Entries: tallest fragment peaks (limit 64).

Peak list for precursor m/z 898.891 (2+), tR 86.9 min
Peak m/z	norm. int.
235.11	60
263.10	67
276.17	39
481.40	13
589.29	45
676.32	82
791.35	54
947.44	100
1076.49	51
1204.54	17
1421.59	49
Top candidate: DFIGC[+57.0215]QEGVDSPSETR
ID confidence: 0.99
Modifications: carbamidomethylation on C5; Molecular formula: C73H113N21O30S; Matched intensity: 98%; Bonds covered: 9 of 15; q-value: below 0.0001; Protein's organism: Pseudomonas aeruginosa; Residues whose order the peaks leave open: D1-F2, G4-C5, G8-V9, P12-E14, T15-R16
Assignments:
a2+: 235.11
b2+: 263.10
y2+: 276.17
y5+: 589.29
y6+: 676.32
y7+: 791.35
y9+: 947.44
y10+: 1076.49
y11+: 1204.54
y13+: 1421.59

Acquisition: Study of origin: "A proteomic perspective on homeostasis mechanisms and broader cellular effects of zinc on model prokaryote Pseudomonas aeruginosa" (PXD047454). In terms of species, the sample is from Pseudomonas aeruginosa PAO1. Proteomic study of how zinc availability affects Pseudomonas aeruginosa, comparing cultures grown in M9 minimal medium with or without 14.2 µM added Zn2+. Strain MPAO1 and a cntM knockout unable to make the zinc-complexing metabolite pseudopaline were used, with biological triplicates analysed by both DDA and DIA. Experimental condition: material: cells; medium: M9 minimal medium; time: 16 h (mid-log phase). Digested with trypsin. Note that the instrument was Q Exactive.